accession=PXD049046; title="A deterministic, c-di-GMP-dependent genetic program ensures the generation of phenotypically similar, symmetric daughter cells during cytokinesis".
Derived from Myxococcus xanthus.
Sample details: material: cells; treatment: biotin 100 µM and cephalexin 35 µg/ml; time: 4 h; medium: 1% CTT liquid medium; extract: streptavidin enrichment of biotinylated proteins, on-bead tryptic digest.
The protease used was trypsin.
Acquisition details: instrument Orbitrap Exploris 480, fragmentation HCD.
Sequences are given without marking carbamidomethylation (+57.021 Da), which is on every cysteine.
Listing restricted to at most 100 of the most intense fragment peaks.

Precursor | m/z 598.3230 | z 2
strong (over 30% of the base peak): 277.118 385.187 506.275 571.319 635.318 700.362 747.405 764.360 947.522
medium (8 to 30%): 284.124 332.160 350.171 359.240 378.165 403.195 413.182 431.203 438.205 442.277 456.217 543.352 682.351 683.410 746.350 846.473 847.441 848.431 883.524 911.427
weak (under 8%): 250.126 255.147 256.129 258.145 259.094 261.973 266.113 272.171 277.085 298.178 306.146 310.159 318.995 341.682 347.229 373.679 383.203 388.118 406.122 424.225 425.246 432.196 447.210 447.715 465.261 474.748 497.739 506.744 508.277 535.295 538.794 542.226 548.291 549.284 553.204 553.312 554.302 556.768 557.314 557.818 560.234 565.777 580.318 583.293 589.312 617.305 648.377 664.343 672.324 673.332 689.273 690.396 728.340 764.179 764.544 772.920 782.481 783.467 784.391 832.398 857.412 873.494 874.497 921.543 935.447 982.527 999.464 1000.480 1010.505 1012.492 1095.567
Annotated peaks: b3-H2O (332.160), y3 (347.229), b3 (350.171), y9-H2O 2+ (465.261), y10-H2O 2+ (538.794), y5 (543.352), p-H2O 2+ (589.312), y7-CH4SO (683.410), y6 (690.396), y7 (747.405), y8-CH4SO (782.481), y8 (846.473), y9-CH4SO (883.524), y9 (947.522)
First choice: TFTVGM(ox)PVTVK [90%]
Modified residues: oxidation on M6
Molecular formula: C54H90N12O16S
Error: -0.3 ppm
Intensity explained: 18%
Bonds covered: 6 of 10
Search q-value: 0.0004
Neutral mass: 1194.631 Da